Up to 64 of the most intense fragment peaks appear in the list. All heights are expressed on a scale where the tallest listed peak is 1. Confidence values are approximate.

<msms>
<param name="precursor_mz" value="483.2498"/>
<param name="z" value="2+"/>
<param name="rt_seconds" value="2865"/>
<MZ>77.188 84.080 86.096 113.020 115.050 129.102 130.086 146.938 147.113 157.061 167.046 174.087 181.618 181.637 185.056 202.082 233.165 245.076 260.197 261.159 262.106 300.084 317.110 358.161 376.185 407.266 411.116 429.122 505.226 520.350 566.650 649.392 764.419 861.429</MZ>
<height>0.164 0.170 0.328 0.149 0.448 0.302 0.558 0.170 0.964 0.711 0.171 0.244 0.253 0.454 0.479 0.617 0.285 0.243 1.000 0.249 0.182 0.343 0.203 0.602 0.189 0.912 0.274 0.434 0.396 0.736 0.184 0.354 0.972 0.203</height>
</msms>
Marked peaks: y1 (147.113), y2 (260.197), y3 (407.266), y4 (520.350), y5 (649.392), y6 (764.419), b2 (202.082), b3 (317.110), y1-H2O (129.102), y1-NH3 (130.086), y7-NH3 (861.429), b2-NH3 (185.056), b3-NH3 (300.084), b4-NH3 (429.122), a2 (174.087), int IF-CO (233.165), int DE (245.076), int IF (261.159), int DEI (358.161), int DEIF (505.226), immonium K-NH3 (84.080), immonium L/I (86.096)
Peptide call: SNDEIFIK
ID confidence: almost certain
Molecular formula: C43H68N10O15 | Backbone bonds with an ion: 6 of 7 | Precursor neutral mass: 964.485 Da | Order not shown by the fragments: S1-N2

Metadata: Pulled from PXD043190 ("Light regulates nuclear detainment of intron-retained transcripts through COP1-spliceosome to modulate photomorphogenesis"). Sample origin: Arabidopsis thaliana. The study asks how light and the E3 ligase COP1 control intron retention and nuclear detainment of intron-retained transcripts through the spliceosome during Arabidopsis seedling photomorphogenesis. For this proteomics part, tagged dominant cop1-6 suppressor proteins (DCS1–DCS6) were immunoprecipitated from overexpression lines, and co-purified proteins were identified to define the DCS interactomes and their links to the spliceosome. Recorded for this sample: genotype: DCS1 overexpression (YFP tag); treatment: immunoprecipitation bait DCS1 (YFP tag). Proteolytic enzyme: trypsin. The instrument in this experiment was Orbitrap Fusion; ions were fragmented by HCD.